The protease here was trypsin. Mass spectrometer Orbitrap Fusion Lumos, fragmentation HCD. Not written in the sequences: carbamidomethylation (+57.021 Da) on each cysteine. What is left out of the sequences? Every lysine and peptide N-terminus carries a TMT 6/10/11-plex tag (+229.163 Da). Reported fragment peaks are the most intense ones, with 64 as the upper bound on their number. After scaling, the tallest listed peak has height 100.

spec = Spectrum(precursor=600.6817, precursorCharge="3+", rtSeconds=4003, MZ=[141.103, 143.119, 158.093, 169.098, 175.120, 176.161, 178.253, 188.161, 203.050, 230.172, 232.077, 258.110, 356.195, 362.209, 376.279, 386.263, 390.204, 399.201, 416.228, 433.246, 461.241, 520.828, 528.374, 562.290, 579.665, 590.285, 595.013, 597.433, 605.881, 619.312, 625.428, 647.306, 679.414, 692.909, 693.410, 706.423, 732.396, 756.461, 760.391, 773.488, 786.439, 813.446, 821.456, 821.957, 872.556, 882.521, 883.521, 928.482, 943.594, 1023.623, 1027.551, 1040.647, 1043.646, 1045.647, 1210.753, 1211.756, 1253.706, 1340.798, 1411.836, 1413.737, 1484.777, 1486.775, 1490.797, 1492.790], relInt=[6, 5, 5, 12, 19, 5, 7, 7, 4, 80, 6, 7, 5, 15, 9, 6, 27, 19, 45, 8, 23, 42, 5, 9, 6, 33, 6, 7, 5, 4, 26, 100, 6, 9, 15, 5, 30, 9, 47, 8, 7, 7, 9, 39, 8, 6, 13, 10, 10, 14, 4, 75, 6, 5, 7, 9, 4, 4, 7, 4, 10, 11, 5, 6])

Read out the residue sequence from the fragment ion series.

Precursor m/z 600.6817 at 3+ works out to 1799.023 Da neutral mass.

In the y series, reading runs from the C-terminus and begins at water plus a proton (19.018):
y1 175.120: +156.102 = R
y(n) 416.228: +241.108 = a stretch of undetermined residues
y(n) 773.488: +357.260 = K(+229.16)
y(n) 872.556: +99.068 = V
y(n) 943.594: +71.038 = A
y(n) 1040.647: +97.053 = P
y(n) 1210.753: +170.106 = possibly A + V, or G + L/I
Subtracting the last y ion from MH+: 589.28 = a stretch of undetermined residues

b ladder (N-terminus first), start = proton (1.007):
b1 390.204: +389.197 = C(+57.02) with the terminal +229.16
b2 461.241: +71.037 = A
b3 590.285: +129.044 = E
b4 647.306: +57.021 = G
b5 760.391: +113.085 = L/I
b7 928.482: +168.091 = possibly A + P
b8 1027.551: +99.069 = V

What the steps support is CAEGLPAVK[241.108 Da]R; they leave the rest open. Leu and Ile weigh the same, so both are written L.

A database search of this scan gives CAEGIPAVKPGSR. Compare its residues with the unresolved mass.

- PGS: calculated 241.106, observed 241.108
The whole peptide comes to 1799.013 Da, against 1799.023 measured.

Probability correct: 0.99
Peak labels:
175.120  y1+
416.228  y4+
773.488  y5+
872.556  y6+
943.594  y7+
1040.647  y8+
520.828  y8++
1210.753  y10+
605.881  y10++
390.204  b1+
461.241  b2+
590.285  b3+
647.306  b4+
760.391  b5+
928.482  b7+
1027.551  b8+
692.909  b9++
158.093  y1-NH3+
399.201  y4-NH3+
756.461  y5-NH3+
1023.623  y8-NH3+
362.209  a1+
433.246  a2+
562.290  a3+
619.312  a4+
732.396  a5+
595.013  precursor-NH3+++
141.103  int(PA-CO)
169.098  int(PA)
258.110  int(AEG)
528.374  int(AVK)
625.428  int(PAVK)
230.172  intact tag
693.410  b9++ iso1
1211.756  y10+ iso1